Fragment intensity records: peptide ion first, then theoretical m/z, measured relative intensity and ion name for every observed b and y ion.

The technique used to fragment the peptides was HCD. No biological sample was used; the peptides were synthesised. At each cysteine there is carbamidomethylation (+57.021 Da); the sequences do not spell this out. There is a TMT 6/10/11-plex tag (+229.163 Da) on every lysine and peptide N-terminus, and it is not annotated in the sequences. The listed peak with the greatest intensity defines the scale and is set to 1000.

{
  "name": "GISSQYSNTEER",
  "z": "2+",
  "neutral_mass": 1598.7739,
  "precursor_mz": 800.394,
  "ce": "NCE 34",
  "m_z": [175.119, 287.192, 304.162, 400.276, 433.204, 487.308, 534.252, 574.340, 648.295, 702.398, 735.327, 865.462, 898.390, 952.494, 1026.449, 1066.537, 1113.481, 1167.584, 1200.513, 1296.627, 1313.597, 1425.670],
  "h": [850, 440, 1000, 470, 40, 250, 110, 190, 70, 510, 150, 330, 150, 190, 90, 170, 160, 90, 380, 280, 110, 210],
  "ion": ["y1", "b1", "y2", "b2", "y3", "b3", "y4", "b4", "y5", "b5", "y6", "b6", "y7", "b7", "y8", "b8", "y9", "b9", "y10", "b10", "y11", "b11"]
}

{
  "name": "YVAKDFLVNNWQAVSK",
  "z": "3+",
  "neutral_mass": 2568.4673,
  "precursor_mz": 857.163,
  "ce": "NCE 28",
  "m_z": [376.276, 381.240, 393.234, 460.802, 463.308, 474.279, 492.302, 518.316, 531.301, 562.376, 588.322, 591.850, 633.413, 637.856, 648.392, 697.926, 754.948, 761.472, 811.969, 905.009, 947.551, 969.038, 1004.075, 1004.556, 1035.624, 1039.594, 1054.091, 1061.594, 1089.128, 1097.607, 1175.637, 1274.705, 1295.776, 1394.845, 1534.858],
  "h": [270, 20, 140, 80, 830, 40, 90, 850, 20, 550, 20, 250, 870, 20, 620, 800, 480, 620, 1000, 560, 210, 460, 60, 390, 40, 60, 190, 80, 80, 60, 130, 50, 40, 50, 60],
  "ion": ["y1", "y5^2", "b1", "b4^2", "y2", "y6^2", "b2", "b5^2", "y7^2", "y3", "y8^2", "b6^2", "y4", "y9^2", "b7^2", "b8^2", "b9^2", "y5", "b10^2", "b11^2", "y6", "b12^2", "y13^2", "b13^2", "b5", "y14^2", "b14^2", "y7", "y15^2", "b15^2", "y8", "y9", "b7", "b8", "y11"]
}

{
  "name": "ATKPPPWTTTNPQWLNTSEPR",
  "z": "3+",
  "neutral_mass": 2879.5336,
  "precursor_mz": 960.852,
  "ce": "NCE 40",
  "m_z": [175.119, 272.172, 301.207, 380.260, 402.255, 428.786, 477.313, 488.246, 525.839, 589.294, 618.879, 669.403, 703.337, 719.927, 759.513, 816.421, 827.472, 856.566, 1002.500, 1130.559, 1227.612, 1236.750, 1341.655, 1442.702, 1644.798],
  "h": [280, 1000, 250, 700, 220, 420, 130, 90, 30, 110, 220, 210, 230, 70, 710, 290, 170, 110, 370, 160, 690, 30, 140, 90, 50],
  "ion": ["y1", "y2", "b1", "b3^2", "b2", "b4^2", "b5^2", "y4", "b6^2", "y5", "b7^2", "b8^2", "y6", "b9^2", "b3", "y7", "b11^2", "b4", "y8", "y9", "y10", "b7", "y11", "y12", "y14"]
}

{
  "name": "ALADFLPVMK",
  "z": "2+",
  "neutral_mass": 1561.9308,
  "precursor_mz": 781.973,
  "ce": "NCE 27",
  "m_z": [301.207, 376.276, 414.291, 485.328, 507.316, 600.355, 606.385, 703.437, 747.424, 816.521, 860.508, 963.590, 1056.629, 1078.617, 1149.654, 1262.738],
  "h": [180, 220, 240, 230, 160, 630, 50, 1000, 330, 210, 710, 470, 90, 170, 170, 120],
  "ion": ["b1", "y1", "b2", "b3", "y2", "b4", "y3", "y4", "b5", "y5", "b6", "y6", "b8", "y7", "y8", "y9"]
}

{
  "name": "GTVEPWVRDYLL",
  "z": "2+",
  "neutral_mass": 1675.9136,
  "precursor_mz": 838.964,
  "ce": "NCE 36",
  "m_z": [245.186, 287.192, 388.239, 487.308, 577.830, 616.350, 635.343, 679.377, 713.403, 716.875, 773.417, 778.446, 899.482, 964.525, 998.551, 1061.578, 1190.620, 1289.689, 1390.737],
  "h": [65, 152, 261, 283, 152, 1000, 522, 65, 87, 152, 217, 43, 261, 22, 87, 565, 87, 65, 65],
  "ion": ["y2", "b1", "b2", "b3", "b8^2", "b4", "b9^2", "y5", "b5", "b10^2", "b11^2", "y6", "b6", "y7", "b7", "y8", "y9", "y10", "y11"]
}

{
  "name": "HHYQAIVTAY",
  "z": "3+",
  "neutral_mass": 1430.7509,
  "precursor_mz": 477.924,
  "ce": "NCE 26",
  "m_z": [182.081, 253.118, 334.179, 367.229, 398.209, 433.727, 490.269, 504.288, 539.803, 590.327, 625.846, 667.351, 795.410, 866.447, 979.531],
  "h": [530, 100, 20, 30, 230, 1000, 750, 60, 270, 90, 40, 60, 40, 60, 60],
  "ion": ["y1", "y2", "b3^2", "b1", "b4^2", "b5^2", "b6^2", "b2", "b7^2", "b8^2", "b9^2", "b3", "b4", "b5", "b6"]
}

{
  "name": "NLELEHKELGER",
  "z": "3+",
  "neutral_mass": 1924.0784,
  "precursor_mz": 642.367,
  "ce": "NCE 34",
  "m_z": [175.119, 304.162, 344.213, 361.183, 457.297, 474.267, 480.787, 483.266, 549.317, 586.340, 603.310, 613.838, 661.895, 670.380, 699.424, 726.417, 734.901, 782.959, 791.444, 828.466, 875.991, 960.568],
  "h": [1000, 40, 290, 110, 210, 520, 120, 120, 830, 500, 150, 130, 230, 380, 220, 450, 170, 100, 270, 450, 790, 70],
  "ion": ["y1", "y2", "b1", "y3", "b2", "y4", "y6^2", "b6^2", "y7^2", "b3", "y5", "y8^2", "b7^2", "y9^2", "b4", "b8^2", "y10^2", "b9^2", "y11^2", "b5", "b11^2", "y6"]
}

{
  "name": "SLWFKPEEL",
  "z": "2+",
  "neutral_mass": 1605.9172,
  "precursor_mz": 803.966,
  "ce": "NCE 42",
  "m_z": [132.102, 261.145, 317.202, 430.286, 487.240, 560.850, 616.366, 673.897, 738.419, 763.434, 844.498, 991.566, 1120.692, 1177.646, 1290.729],
  "h": [30, 10, 1000, 920, 120, 230, 700, 70, 30, 340, 170, 70, 10, 30, 10],
  "ion": ["y1", "y2", "b1", "b2", "y4", "b5^2", "b3", "b7^2", "b8^2", "b4", "y5", "y6", "b5", "y7", "y8"]
}